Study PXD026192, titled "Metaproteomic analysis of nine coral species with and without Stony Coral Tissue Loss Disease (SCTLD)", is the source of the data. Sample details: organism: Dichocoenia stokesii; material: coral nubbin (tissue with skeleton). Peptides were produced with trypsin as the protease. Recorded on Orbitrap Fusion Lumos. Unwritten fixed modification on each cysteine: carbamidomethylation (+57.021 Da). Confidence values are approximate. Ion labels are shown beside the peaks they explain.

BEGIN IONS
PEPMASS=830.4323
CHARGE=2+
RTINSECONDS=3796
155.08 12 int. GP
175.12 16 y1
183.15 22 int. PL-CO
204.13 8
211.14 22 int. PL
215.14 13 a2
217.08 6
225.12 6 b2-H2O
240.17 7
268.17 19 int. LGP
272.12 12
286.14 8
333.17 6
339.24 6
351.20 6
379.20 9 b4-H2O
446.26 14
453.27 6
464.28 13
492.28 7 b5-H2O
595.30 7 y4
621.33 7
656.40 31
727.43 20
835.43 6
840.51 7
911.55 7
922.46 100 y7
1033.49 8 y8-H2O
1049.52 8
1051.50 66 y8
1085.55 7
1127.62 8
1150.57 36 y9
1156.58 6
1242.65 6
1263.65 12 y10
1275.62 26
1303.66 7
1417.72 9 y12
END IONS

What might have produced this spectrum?
ELGPLVEPMVWAYR
Reliability: very strong, 99%

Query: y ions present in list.
y1, y4, y7, y8, y9, y10 and y12.

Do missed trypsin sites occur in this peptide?
It has none.

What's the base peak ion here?
The signal at m/z 922.46 corresponds to y7, namely the last 7 residues (PMVWAYR), charge 1+.

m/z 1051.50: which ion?
The peak at m/z 1051.50 is y8: the last 8 residues (EPMVWAYR), charge 1+.